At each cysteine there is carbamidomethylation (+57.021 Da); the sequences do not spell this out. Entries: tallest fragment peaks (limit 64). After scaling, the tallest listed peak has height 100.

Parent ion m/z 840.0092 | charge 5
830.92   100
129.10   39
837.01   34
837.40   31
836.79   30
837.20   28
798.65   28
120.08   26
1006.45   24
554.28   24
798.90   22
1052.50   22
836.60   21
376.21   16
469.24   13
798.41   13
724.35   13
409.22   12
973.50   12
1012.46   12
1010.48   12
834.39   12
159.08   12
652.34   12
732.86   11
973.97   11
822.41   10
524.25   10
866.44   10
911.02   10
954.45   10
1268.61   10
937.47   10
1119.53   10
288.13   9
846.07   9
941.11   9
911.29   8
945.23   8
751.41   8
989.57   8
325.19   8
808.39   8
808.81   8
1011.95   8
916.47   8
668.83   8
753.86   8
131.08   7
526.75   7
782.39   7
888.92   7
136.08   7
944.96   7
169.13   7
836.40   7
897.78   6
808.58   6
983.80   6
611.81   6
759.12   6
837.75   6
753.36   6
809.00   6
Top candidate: GTFDGDKLGDLKEEGDVMDKTNGLPVQNGIDADVKDFSR
Probability: 99%
Other contenders: none
Modified residues: none
Chemical formula: C178H283N49O66S
Calculated mass: 4195.0015 Da
Intensity explained: 61%
Protein: Pumilio homolog 1 (PUM1, Q14671)
Residues: 259-297
Organism: Homo sapiens
Peak assignments:
120.08  immonium F
131.08  a(2)
159.08  b(2)
288.13  b(3)-H2O
325.19  internal PVQ
376.21  y(6)²⁺
409.22  y(3)
469.24  y(8)²⁺
524.25  y(4)
526.75  y(9)²⁺
554.28  y(15)³⁺
611.81  y(11)²⁺
652.34  y(5)
668.83  y(12)²⁺
724.35  y(13)-NH3²⁺
732.86  y(13)²⁺
751.41  y(6)
753.36  b(14)²⁺
753.86  b(14)²⁺ M+1
782.39  y(14)²⁺
808.39  y(37)⁵⁺
822.41  y(15)-NH3²⁺
830.92  y(15)²⁺
834.39  b(8)
836.40  precursor-H2O⁵⁺
836.60  precursor-NH3⁵⁺
836.79  precursor-NH3⁵⁺ M+1
846.07  b(24)³⁺
866.44  y(7)
888.92  b(17)²⁺
897.78  y(25)³⁺
937.47  y(8)
983.80  y(27)³⁺
1006.45  b(10)
1011.95  b(19)²⁺
1012.46  b(19)²⁺ M+1
1052.50  y(9)
1119.53  b(11)
1268.61  b(24)²⁺

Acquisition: The sample material stems from Homo sapiens. Experimental condition: strain: HEK293T; medium: DMEM with 10% fetal calf serum and 2 mM glutamine; method: Q Exactive, HCD, label-free. Enzyme: trypsin. Note that fragmentation was by HCD.